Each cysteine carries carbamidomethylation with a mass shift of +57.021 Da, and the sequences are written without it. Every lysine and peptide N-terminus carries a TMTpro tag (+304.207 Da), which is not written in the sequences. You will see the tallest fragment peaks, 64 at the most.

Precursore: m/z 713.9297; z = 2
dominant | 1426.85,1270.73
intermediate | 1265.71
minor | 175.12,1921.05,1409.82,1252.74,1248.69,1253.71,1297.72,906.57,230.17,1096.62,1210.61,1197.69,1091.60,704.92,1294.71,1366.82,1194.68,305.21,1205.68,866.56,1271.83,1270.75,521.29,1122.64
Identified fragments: 175.12 = y1+ | 305.21 = whole tag | 521.29 = b2+ | 704.92 = parent-H2O++ | 906.57 = y5+ | 1252.74 = b6+ | 1426.85 = parent+
Putative peptide: SEALKDR - moderate, 75% or TDLADKR - very low, 15%
Precursor neutral mass: 1425.845 Da

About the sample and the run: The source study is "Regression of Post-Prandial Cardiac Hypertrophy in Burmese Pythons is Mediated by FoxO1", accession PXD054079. Sample from Python bivittatus. Recorded for this sample: material: heart ventricle tissue; mixed: pooled feeding timepoints (TMT multiplex). Digestion was done with trypsin. MS used: Q Exactive HF-X. Note that fragments of known charge are reported as if singly charged.